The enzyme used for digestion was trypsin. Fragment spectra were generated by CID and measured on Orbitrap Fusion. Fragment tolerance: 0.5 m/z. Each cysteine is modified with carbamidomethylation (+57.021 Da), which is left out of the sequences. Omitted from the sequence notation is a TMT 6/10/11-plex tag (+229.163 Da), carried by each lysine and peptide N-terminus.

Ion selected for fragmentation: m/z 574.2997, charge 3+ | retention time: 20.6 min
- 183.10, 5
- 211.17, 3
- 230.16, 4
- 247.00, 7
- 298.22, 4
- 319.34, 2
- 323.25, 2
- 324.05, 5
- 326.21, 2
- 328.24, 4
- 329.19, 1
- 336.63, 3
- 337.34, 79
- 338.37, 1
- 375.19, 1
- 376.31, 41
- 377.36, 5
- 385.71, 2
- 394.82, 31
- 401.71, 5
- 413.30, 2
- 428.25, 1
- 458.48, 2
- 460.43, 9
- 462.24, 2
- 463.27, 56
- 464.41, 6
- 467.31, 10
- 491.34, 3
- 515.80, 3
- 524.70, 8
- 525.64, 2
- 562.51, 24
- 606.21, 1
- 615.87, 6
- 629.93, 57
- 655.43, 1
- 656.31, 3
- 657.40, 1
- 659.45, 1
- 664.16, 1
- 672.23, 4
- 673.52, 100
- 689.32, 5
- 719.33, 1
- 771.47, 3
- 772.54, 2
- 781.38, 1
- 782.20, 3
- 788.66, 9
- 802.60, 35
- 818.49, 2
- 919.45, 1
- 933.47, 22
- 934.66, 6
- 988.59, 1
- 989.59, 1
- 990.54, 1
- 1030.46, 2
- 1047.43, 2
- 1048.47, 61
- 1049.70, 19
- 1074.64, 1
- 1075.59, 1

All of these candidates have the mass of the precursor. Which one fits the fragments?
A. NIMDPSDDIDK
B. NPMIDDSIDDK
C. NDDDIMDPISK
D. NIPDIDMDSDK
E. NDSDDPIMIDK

It's C: NDDDIMDPISK. For the b and y ions, the match counts are 4 for A, 5 for B, 12 for C, 4 for D and 3 for E.

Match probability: 99%
Ion assignments: y4++ = 337.34; y1 = 376.31; y1 isotope = 377.36; y5++ = 394.82; b5++ = 401.71; y6++ = 460.43; y2 = 463.27; y2 isotope = 464.41; b6++ = 467.31; b7-H2O++ = 515.80; b7++ = 524.70; b9++ = 629.93; b4-NH3 = 672.23; y4 = 673.52; b4 = 689.32; y5-NH3 = 771.47; y5-NH3 isotope = 772.54; y5 = 788.66; b5 = 802.60; b6 = 933.47; b6 isotope = 934.66; b7 = 1048.47